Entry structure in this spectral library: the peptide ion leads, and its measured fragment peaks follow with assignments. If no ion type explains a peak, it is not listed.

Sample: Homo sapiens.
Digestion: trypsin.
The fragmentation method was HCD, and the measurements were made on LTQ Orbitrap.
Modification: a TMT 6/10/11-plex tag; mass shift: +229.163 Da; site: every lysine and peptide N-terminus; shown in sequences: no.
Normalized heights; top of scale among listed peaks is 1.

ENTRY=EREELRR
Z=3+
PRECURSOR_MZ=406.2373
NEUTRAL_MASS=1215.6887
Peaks
m/z = 112.087 I = 0.539 label = immonium R-NH3;
m/z = 157.109 I = 0.157 label = y1-H2O;
m/z = 158.093 I = 0.180 label = y1-NH3;
m/z = 175.119 I = 1.000 label = y1;
m/z = 222.656 I = 0.162 label = y3(2+);
m/z = 230.171 I = 0.443 label = tag ion;
m/z = 258.161 I = 0.180 label = b2(2+);
m/z = 287.177 I = 0.059 label = y4(2+);
m/z = 314.194 I = 0.081 label = y2-NH3;
m/z = 322.682 I = 0.068 label = b3(2+);
m/z = 331.218 I = 0.100 label = y2;
m/z = 359.213 I = 0.146 label = b1;
m/z = 387.203 I = 0.262 label = b4(2+);
m/z = 400.232 I = 0.080 label = prec-H2O(3+);
m/z = 400.562 I = 0.528 label = prec-NH3(3+);
m/z = 427.278 I = 0.124 label = y3-NH3;
m/z = 429.749 I = 0.061 label = y6(2+);
m/z = 498.288 I = 0.138 label = b2-NH3;
m/z = 556.322 I = 0.062 label = y4-NH3;
m/z = 627.332 I = 0.138 label = b3-NH3;
m/z = 756.374 I = 0.124 label = b4-NH3;
m/z = 773.403 I = 0.056 label = b4;
m/z = 886.490 I = 0.057 label = b5
Certainty: 98%

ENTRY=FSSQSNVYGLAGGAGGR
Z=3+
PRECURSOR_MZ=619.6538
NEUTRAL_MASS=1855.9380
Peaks
m/z = 112.087 I = 0.111 label = immonium R-NH3;
m/z = 120.081 I = 0.147 label = immonium F;
m/z = 136.076 I = 0.975 label = immonium Y;
m/z = 143.118 I = 0.103 label = GL-CO internal;
m/z = 158.093 I = 0.243 label = y1-NH3;
m/z = 171.113 I = 0.078 label = GL internal;
m/z = 175.119 I = 0.355 label = y1;
m/z = 186.088 I = 0.119 label = AGG internal;
m/z = 202.083 I = 0.125 label = SN internal;
m/z = 215.114 I = 0.114 label = y2-NH3;
m/z = 221.092 I = 0.126 label = YG internal;
m/z = 230.170 I = 0.869 label = tag ion;
m/z = 243.109 I = 0.068 label = GGAG internal;
m/z = 272.136 I = 0.241 label = y3-NH3;
m/z = 289.163 I = 0.093 label = y3;
m/z = 343.174 I = 0.075 label = y4-NH3;
m/z = 360.198 I = 0.077 label = y4;
m/z = 377.239 I = 0.179 label = b1;
m/z = 400.195 I = 0.063 label = y5-NH3;
m/z = 417.220 I = 0.149 label = y5;
m/z = 457.216 I = 0.125 label = y6-NH3;
m/z = 464.271 I = 0.248 label = b2;
m/z = 474.242 I = 0.832 label = y6;
m/z = 523.308 I = 0.089 label = a3;
m/z = 533.292 I = 0.182 label = b3-H2O;
m/z = 545.279 I = 0.761 label = y7;
m/z = 551.303 I = 0.446 label = b3;
m/z = 651.369 I = 0.122 label = a4;
m/z = 658.363 I = 0.188 label = y8;
m/z = 679.362 I = 0.529 label = b4;
m/z = 715.385 I = 0.779 label = y9;
m/z = 738.398 I = 0.074 label = a5;
m/z = 748.382 I = 0.327 label = b5-H2O;
m/z = 766.394 I = 0.375 label = b5;
m/z = 852.443 I = 0.203 label = a6;
m/z = 862.426 I = 0.119 label = b6-H2O;
m/z = 878.448 I = 0.536 label = y10;
m/z = 880.437 I = 1.000 label = b6;
m/z = 951.512 I = 0.141 label = a7;
m/z = 979.505 I = 0.219 label = b7;
m/z = 1199.589 I = 0.071 label = b9
Certainty: 99%